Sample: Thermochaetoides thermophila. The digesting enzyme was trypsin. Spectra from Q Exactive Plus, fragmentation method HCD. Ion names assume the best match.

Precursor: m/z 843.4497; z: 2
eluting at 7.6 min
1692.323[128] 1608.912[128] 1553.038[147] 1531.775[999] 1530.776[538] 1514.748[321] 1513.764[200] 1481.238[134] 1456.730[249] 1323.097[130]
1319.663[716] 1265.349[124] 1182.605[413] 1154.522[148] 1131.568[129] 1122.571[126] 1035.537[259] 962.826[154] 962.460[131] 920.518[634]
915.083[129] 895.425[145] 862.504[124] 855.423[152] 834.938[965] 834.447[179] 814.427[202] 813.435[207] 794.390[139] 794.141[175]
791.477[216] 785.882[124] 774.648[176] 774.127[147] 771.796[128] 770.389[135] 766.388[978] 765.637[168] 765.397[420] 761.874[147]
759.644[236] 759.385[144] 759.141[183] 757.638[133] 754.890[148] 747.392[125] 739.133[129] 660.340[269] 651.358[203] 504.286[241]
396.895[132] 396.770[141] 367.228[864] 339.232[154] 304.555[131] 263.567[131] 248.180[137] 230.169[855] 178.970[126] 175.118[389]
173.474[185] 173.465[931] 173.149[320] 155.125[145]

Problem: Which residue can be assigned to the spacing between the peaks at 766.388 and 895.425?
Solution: gap=129.037; residue=glutamate (E); residue mass=129.043

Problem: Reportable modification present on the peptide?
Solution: Yes, it has a TMT 6/10/11-plex tag on the N-terminus, carbamidomethylation on C6 and a TMT 6/10/11-plex tag on K8.

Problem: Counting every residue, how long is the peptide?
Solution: Residue count: 9.

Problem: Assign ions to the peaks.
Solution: 175.118 y1 +R, 791.477 y4 +C(+57.02)VK(+229.16), 920.518 y5 +E, 1035.537 y6 +D, 1182.605 y7 +F, 1319.663 y8 +H, 660.340 y8^2, 367.228 b1 +(+229.16)-H, 504.286 b2 +H, 651.358 b3 +F, 766.388 b4 +D, 895.425 b5 +E, 1154.522 b7 +C(+57.02)V, 747.392 b8-18^2, 339.232 a1, 834.447 p-18^2, 834.938 p-17^2, 230.169 whole tag

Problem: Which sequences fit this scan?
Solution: {"(+229.16)-HHFDEC(+57.02)VK(+229.16)R": "99%"}

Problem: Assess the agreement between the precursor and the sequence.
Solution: Since the calculated m/z is 843.4509, the error works out to -1.5 ppm.

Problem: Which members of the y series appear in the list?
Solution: y1, y4, y5, y6, y7 and y8.

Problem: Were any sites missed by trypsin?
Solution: Missed cleavages: 1; C-terminal to K8.